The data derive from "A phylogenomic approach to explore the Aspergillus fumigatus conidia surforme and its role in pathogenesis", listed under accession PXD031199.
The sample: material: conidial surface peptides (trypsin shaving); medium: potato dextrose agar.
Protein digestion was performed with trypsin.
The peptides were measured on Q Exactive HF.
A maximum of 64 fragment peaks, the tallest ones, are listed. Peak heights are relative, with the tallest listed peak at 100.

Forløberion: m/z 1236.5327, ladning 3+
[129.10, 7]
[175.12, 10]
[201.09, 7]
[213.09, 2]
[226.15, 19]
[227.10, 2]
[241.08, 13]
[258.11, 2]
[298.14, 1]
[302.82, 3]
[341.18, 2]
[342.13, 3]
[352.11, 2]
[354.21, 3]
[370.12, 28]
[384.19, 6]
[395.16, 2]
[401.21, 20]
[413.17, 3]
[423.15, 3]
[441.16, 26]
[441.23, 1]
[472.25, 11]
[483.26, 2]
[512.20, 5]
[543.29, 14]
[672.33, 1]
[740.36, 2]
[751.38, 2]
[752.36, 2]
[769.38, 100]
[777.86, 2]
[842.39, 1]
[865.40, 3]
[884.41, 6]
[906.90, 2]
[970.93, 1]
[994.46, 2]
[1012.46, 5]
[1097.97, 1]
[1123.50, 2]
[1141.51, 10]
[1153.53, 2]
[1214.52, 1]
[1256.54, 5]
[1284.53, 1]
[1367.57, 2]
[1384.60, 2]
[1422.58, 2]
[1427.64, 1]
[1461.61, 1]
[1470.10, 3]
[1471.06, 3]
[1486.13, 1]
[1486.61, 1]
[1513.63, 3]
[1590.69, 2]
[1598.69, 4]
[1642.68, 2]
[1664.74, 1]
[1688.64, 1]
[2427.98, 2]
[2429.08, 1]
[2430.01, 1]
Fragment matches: 175.12 y1; 201.09 int EA; 213.09 a2; 226.15 int PK; 227.10 int PE; 241.08 b2; 258.11 int QE; 298.14 int PEA; 342.13 a3; 352.11 b3-18; 354.21 int PKQ; 370.12 b3; 384.19 y3-17; 401.21 y3; 413.17 a4; 423.15 b4-18; 441.16 b4; 472.25 y4; 483.26 int PKQE; 512.20 b5; 543.29 y5; 672.33 y6; 740.36 int PKQEQE; 751.38 y7-18; 752.36 y7-17; 769.38 y7; 865.40 b8; 884.41 y8; 994.46 b9; 1012.46 y9; 1097.97 b19^2; 1123.50 y10-18; 1141.51 y10; 1256.54 y11; 1284.53 y22-18^2; 1367.57 y12-17; 1384.60 y12; 1461.61 b25-17^2; 1470.10 b25^2; 1486.13 y25^2; 1513.63 y13; 1598.69 y27^2; 1642.68 y14; 1664.74 b14
Proposed peptide: [-17.0265]-QEEAAPKQEQEREQGSEQEEQDEQDPEAAPER
Chance of being right: 99%
Also possible: nothing close
Modifications: cyclisation to pyroglutamate on the N-terminus | Elemental formula: C148H227N45O67 | Calculated mass: 3706.5739 Da | Mass error: +0.6 ppm | Order not fixed by the main ion series: Q1-E2, P6-K7, Q10-Q14, G15-Q18, P30-E31